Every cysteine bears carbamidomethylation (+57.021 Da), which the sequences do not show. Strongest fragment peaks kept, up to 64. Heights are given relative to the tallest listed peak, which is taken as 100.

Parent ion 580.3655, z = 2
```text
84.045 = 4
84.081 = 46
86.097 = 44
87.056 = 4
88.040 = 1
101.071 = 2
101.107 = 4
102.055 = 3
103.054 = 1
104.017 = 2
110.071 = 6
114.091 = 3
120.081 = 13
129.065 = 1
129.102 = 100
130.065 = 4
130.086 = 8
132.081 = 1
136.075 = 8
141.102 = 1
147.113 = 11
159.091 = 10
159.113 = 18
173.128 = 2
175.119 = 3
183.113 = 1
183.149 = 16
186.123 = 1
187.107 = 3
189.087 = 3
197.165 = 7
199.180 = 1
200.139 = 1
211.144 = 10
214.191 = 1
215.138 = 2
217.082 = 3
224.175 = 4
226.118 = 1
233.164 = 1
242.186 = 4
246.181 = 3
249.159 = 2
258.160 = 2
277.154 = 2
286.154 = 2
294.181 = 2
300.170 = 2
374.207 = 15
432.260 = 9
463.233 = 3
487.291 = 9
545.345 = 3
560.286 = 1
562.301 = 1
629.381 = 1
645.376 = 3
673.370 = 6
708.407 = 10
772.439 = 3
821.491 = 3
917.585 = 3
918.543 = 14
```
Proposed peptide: KIPIYIWVK (confidence 99%)
Molecular formula: C60H94N12O11 | Calculated mass: 1158.7165 Da | Protein match: non-specific serine/threonine protein kinase (PF3D7_0805700, C0H4R8) | Protein positions: 1130-1138 | Protein's organism: Plasmodium falciparum | Measured neutral mass: 1158.716 Da
Labelled peaks:
147.113,y1
246.181,y2
432.260,y3
545.345,y4
708.407,y5
821.491,y6
918.543,y7
242.186,b2
129.102,y1-H2O
130.086,y1-NH3
224.175,b2-H2O
101.107,a1
214.191,a2
374.207,internal PIY
463.233,internal YIW
487.291,internal IPIY
562.301,internal YIWV
673.370,internal PIYIW
772.439,internal PIYIWV
84.081,Imm-K-NH3
86.097,Imm-L/I
136.075,Imm-Y
159.091,Imm-W

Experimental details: In terms of species, the sample is from Plasmodium falciparum 3D7. Proteins were cut into peptides with trypsin. Instrument: Q Exactive.